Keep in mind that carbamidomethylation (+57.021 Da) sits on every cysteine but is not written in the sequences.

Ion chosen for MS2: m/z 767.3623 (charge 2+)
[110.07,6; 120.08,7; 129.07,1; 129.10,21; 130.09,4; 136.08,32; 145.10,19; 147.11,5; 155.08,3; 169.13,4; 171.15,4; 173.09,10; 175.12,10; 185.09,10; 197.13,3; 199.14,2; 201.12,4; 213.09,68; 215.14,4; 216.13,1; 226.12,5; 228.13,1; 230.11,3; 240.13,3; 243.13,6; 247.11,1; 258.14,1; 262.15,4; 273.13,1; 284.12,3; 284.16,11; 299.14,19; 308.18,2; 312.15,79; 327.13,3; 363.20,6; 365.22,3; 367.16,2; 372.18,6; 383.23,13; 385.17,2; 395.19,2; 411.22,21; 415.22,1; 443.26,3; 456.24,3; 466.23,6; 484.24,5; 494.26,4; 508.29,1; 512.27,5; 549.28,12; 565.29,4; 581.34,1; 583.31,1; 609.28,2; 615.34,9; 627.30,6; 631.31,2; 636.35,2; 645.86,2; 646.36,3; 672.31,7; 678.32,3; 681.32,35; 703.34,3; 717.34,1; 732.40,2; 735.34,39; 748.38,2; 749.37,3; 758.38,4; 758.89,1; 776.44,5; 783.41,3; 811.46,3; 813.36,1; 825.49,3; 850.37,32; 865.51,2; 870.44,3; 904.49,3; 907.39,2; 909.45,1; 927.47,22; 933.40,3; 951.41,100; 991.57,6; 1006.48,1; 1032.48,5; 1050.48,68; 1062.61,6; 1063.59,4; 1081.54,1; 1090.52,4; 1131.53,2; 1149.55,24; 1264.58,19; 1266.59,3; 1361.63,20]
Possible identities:
1) TAPDVVTDGEWTSR 0.99
PTMs: none; Formula: C65H100N18O25; Monoisotopic mass: 1532.7107 Da; Backbone bonds with an ion: 12 of 13; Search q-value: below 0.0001; Protein match: AP-2 complex subunit alpha (A0A7M7Q9L9); Observed mass: 1532.710 Da
Ions assigned: 175.12 (y1); 262.15 (y2); 363.20 (y3); 549.28 (y4); 678.32 (y5); 735.34 (y6); 850.37 (y7); 951.41 (y8); 1050.48 (y9); 1149.55 (y10); 1264.58 (y11); 1361.63 (y12); 681.32 (y12++); 173.09 (b2); 385.17 (b4); 484.24 (b5); 583.31 (b6); 717.34 (y6-H2O); 933.40 (y8-H2O); 1032.48 (y9-H2O); 1131.53 (y10-H2O); 672.31 (y12-H2O++); 155.08 (b2-H2O); 466.23 (b5-H2O); 565.29 (b6-H2O); 145.10 (a2); 456.24 (a5); 171.15 (internal VV-CO); 185.09 (internal PD-CO); 199.14 (internal VV); 201.12 (internal VT); 213.09 (internal PD); 284.12 (internal APD); 312.15 (internal PDV); 411.22 (internal PDVV); 415.22 (internal DVVT); 627.30 (internal PDVVTD)

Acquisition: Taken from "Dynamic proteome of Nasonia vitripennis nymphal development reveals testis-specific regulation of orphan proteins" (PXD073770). The sample was sourced from Nasonia vitripennis. Enzyme used for proteolysis: trypsin. Mass spectrometer: Q Exactive HF.